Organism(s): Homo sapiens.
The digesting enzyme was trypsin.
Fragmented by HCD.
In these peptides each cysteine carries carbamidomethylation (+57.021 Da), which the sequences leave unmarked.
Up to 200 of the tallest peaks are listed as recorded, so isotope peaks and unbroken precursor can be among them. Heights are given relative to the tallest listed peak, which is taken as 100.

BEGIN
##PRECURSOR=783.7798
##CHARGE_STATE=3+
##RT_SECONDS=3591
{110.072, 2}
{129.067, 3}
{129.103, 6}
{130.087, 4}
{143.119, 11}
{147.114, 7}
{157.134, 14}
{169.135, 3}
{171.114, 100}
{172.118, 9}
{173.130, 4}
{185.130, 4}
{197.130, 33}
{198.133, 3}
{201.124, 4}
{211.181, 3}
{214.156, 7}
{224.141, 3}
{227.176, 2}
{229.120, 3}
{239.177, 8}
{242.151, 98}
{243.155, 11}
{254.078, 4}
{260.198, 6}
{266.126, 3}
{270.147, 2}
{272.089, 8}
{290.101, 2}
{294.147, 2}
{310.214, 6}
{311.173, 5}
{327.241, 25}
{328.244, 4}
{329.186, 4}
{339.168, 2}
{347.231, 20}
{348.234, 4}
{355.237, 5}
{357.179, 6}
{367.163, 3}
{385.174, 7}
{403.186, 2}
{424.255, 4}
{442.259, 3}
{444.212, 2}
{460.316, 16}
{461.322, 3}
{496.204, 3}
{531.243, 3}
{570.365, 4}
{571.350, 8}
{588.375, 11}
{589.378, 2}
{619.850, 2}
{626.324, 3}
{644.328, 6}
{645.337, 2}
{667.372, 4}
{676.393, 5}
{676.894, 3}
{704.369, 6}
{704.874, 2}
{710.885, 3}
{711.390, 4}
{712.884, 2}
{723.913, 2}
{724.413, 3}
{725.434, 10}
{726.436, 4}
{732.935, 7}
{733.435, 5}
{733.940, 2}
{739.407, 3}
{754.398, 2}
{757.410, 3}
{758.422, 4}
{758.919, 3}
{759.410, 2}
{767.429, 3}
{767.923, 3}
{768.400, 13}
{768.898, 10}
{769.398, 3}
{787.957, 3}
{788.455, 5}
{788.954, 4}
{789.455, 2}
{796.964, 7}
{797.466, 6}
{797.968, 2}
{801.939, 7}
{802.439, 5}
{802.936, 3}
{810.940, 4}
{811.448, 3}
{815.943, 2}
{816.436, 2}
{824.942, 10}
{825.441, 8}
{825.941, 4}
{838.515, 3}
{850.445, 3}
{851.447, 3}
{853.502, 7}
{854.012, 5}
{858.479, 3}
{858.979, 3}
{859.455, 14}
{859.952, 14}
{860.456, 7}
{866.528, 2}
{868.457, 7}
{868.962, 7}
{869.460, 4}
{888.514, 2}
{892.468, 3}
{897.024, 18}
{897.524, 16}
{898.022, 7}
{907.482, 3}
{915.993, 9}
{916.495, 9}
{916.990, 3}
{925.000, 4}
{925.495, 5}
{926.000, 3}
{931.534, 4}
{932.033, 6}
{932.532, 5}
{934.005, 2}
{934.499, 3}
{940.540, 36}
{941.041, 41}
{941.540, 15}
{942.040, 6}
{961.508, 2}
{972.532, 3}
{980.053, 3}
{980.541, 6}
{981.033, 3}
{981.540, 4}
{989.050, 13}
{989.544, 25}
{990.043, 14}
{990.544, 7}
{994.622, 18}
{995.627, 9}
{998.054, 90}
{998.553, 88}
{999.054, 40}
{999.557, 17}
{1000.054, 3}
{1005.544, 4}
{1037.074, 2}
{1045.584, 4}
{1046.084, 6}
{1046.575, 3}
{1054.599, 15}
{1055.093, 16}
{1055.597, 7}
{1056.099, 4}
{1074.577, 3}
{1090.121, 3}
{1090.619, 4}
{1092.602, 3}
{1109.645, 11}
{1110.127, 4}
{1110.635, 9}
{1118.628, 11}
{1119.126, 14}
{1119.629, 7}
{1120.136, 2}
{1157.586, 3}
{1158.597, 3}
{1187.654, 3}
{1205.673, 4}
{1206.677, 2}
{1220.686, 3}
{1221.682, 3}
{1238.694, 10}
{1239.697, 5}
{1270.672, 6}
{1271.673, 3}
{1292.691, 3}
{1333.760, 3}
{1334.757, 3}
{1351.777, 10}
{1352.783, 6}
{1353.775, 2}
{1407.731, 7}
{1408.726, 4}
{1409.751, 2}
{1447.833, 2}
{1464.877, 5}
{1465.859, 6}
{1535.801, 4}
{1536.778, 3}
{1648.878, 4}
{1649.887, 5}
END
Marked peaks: y1 (147.11), y2 (260.20), y3 (347.23), y4 (460.32), y5 (588.38), y6 (725.43), y7 (838.52), y8 (994.62), y9 (1109.65), y10 (1238.69), y10(2+) (619.85), y11 (1351.78), y11(2+) (676.39), y12(2+) (732.94), y13(2+) (796.96), y14(2+) (853.50), y15(2+) (897.02), y16(2+) (940.54), y17(2+) (998.05), y18(2+) (1054.60), y19(2+) (1090.12), y20(2+) (1118.63), b2 (171.11), b3 (242.15), b4 (355.24), b7 (644.33), b8 (757.41), y1-H2O (129.10), y1-NH3 (130.09), y5-H2O (570.37), y5-NH3 (571.35), y10-H2O (1220.69), y11-H2O (1333.76), y12-NH3 (1447.83), y13-H2O(2+) (787.96), y13-NH3(2+) (788.46), y15-NH3(2+) (888.51), y16-H2O(2+) (931.53), y16-NH3(2+) (932.03), y17-H2O(2+) (989.05), y17-NH3(2+) (989.54), b3-H2O (224.14), b7-H2O (626.32), b8-H2O (739.41), b10-H2O (980.54), a2 (143.12), a3 (214.16), a4 (327.24), internal GA (129.07), internal AL-CO (157.13), internal SL-CO (173.13), internal AL (185.13), internal SL (201.12), internal LL (227.18), internal LN[Deamidated] (229.12), internal HQ (266.13), internal N[Deamidated]SS-H2O (272.09), internal N[Deamidated]SS (290.10), internal SLQ-H2O (311.17), internal SLQ (329.19), internal GALN[Deamidated] (357.18), internal LN[Deamidated]SS (403.19), imm H (110.07), b2+i (172.12), b3+i (243.16), a4+i (328.24), y3+i (348.23), y4+i (461.32), y5+i (589.38), b7+i (645.34), y11(2+)+i (676.89), y6+i (726.44), y12(2+)+i (733.44), y12(2+)+2i (733.94), y13-NH3(2+)+i (788.95), y13-NH3(2+)+2i (789.46), y13(2+)+i (797.47), y13(2+)+2i (797.97), y15(2+)+i (897.52), y15(2+)+2i (898.02), y16-NH3(2+)+i (932.53), y16(2+)+i (941.04), y16(2+)+2i (941.54), y16(2+)+3i (942.04), b10-H2O+i (981.54), y17-NH3(2+)+i (990.04), y17-NH3(2+)+2i (990.54), y8+i (995.63), y17(2+)+i (998.55), y17(2+)+2i (999.05), y17(2+)+3i (999.56), y18(2+)+i (1055.09), y18(2+)+2i (1055.60), y18(2+)+3i (1056.10), y19(2+)+i (1090.62), y20(2+)+i (1119.13), y20(2+)+2i (1119.63), y20(2+)+3i (1120.14), y10-H2O+i (1221.68), y10+i (1239.70), y11-H2O+i (1334.76), y11+i (1352.78), y11+2i (1353.78)
Assignment: LGALN[Deamidated]SSLQLLEDRLHQLSLK
Posterior probability: 99%
Formula: C103H177N29O33; Precursor mass error: +4.8 ppm; Explained intensity: 72%; Bonds covered: 20 of 20; Source protein: EMILIN-1 (EMILIN1, Q9Y6C2); Position in protein: 790-810; Protein's organism: Homo sapiens; Measured neutral mass: 2348.318 Da; Order not fixed by the main ion series: none